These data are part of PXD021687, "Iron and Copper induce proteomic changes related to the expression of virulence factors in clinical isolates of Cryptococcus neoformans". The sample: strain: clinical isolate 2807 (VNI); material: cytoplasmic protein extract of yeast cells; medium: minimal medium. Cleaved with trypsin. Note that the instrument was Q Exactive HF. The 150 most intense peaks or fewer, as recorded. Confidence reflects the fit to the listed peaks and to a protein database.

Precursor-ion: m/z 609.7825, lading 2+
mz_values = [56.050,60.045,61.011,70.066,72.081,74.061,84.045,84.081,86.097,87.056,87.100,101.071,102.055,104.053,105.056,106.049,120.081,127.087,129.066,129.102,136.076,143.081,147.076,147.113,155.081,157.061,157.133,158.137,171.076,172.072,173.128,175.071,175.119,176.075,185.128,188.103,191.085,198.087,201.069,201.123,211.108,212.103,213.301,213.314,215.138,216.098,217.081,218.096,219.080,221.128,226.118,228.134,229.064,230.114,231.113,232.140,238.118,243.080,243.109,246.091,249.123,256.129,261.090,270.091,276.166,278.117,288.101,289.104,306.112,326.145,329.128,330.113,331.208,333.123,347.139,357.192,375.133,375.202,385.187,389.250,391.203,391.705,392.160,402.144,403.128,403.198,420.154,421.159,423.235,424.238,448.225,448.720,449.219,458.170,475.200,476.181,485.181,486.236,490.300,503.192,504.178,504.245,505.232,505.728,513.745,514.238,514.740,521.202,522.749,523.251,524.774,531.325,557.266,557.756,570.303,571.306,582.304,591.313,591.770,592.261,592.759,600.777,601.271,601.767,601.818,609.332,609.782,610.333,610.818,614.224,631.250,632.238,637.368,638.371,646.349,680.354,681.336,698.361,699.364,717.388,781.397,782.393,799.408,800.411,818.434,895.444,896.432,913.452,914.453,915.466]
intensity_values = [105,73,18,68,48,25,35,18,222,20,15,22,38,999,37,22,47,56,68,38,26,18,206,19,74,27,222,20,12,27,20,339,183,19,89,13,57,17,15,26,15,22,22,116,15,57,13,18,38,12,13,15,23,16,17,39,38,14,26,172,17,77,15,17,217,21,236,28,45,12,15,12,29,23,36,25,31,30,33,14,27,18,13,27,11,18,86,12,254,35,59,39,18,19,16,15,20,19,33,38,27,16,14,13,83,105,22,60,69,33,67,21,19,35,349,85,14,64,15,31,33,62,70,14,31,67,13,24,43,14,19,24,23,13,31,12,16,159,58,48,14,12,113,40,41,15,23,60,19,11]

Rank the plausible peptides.
SSMNTQFFTR
Probability correct: 99%

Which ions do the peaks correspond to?
60.045 (a1), 74.061 (imm(T)), 84.045 (imm(Q-NH3)), 87.056 (imm(N)), 101.071 (imm(Q)), 104.053 (imm(M)), 105.056 (imm(M) M+1), 120.081 (imm(F)), 147.076 (a2), 157.061 (b2-H2O), 175.071 (b2), 175.119 (y1), 176.075 (b2 M+1), 188.103 (internal NT-CO), 191.085 (internal SM-CO), 198.087 (internal NT-H2O), 201.069 (internal SM-H2O), 212.103 (internal TQ-H2O), 216.098 (internal NT), 218.096 (internal MN-CO), 219.080 (internal SM), 221.128 (internal FT-CO), 230.114 (internal TQ), 231.113 (internal FT-H2O), 246.091 (internal MN), 249.123 (internal FT), 276.166 (y2), 278.117 (a3), 288.101 (b3-H2O), 289.104 (b3-H2O M+1), 306.112 (b3), 329.128 (internal MNT-H2O), 333.123 (internal SMN), 347.139 (internal MNT), 391.203 (y6-H2O++), 391.705 (y6-H2O++ M+1), 392.160 (a4), 402.144 (b4-H2O), 403.128 (b4-NH3), 420.154 (b4), 421.159 (b4 M+1), 423.235 (y3), 424.238 (y3 M+1), 448.225 (y7-H2O++), 448.720 (y7-NH3++), 449.219 (y7-NH3++ M+1), 475.200 (internal MNTQ), 503.192 (b5-H2O), 504.178 (b5-NH3), 513.745 (y8-H2O++), 514.238 (y8-NH3++), 514.740 (y8-NH3++ M+1), 521.202 (b5), 522.749 (y8++), 523.251 (y8++ M+1), 557.266 (y9-H2O++), 557.756 (y9-NH3++), 570.303 (y4), 571.306 (y4 M+1), 600.777 (p-H2O++), 601.271 (p-NH3++), 609.782 (p++), 631.250 (b6-H2O), 632.238 (b6-NH3), 680.354 (y5-H2O), 681.336 (y5-NH3), 698.361 (y5), 699.364 (y5 M+1), 781.397 (y6-H2O), 799.408 (y6), 800.411 (y6 M+1), 895.444 (y7-H2O), 896.432 (y7-NH3), 913.452 (y7), 914.453 (y7 M+1)

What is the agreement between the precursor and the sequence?
Calculation gives m/z 609.7822, hence an error of +0.4 ppm.